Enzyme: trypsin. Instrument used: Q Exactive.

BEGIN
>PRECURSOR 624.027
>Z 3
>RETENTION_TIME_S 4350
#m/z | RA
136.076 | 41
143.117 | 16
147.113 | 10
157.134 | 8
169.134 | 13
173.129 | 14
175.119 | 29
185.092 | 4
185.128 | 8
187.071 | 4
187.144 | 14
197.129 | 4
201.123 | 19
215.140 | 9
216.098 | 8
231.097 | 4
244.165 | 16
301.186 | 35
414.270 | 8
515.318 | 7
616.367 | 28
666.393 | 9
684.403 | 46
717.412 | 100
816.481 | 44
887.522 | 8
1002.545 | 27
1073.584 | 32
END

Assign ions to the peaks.
ion	m/z
y1+ +K	147.113
y2+ +P	244.165
y3+ +G	301.186
y4+ +L	414.270
y5+ +T	515.318
y6+ +T	616.367
y7+ +T	717.412
y8+ +V	816.481
y9+ +A	887.522
y10+ +D	1002.545
y11+ +A	1073.584
b2+ +LA	185.128
b7+	684.403
b7-H2O+	666.393
a2+	157.134
int VT-CO	173.129
int AD	187.071
int TL-CO	187.144
int TL-H2O	197.129
int VT	201.123
int TL	215.140
int NT	216.098

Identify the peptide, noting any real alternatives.
LAKGVNTLADAVTTTLGPK [confident]